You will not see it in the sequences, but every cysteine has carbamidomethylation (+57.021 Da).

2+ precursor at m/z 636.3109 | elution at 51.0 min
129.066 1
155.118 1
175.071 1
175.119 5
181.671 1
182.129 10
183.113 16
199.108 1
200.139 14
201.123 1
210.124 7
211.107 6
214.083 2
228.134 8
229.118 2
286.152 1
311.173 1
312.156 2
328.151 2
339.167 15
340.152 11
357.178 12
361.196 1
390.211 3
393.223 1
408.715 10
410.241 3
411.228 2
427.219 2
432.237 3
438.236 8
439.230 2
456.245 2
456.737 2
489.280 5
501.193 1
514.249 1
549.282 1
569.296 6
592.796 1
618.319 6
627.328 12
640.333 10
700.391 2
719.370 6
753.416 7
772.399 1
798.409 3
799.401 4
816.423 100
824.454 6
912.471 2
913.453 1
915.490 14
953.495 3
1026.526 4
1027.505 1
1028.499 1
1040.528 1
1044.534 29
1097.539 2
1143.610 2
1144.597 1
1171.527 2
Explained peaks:
640.333 y5
753.416 y6
824.454 y7
569.296 y4
175.119 y1
432.237 y3
953.495 y8
1097.539 y10
214.083 b3-H2O
1040.528 y9
592.796 y11^2
501.193 b6-H2O
361.196 y2
549.282 y10^2
175.071 b2
Proposed peptide: SSGSEAIAHAWR
Posterior probability: 0.90
Mods: none; Precursor error: +1.4 ppm; Share of listed intensity explained: 13%; Cleavages seen: 11 of 11; Taxon: Mycobacterium tuberculosis; Termini: one end was not made by the enzyme

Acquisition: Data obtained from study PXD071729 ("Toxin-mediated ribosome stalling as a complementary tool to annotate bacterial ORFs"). Sample: Mycobacterium tuberculosis H37Rv. Enzyme: trypsin. MS instrument: Orbitrap Eclipse.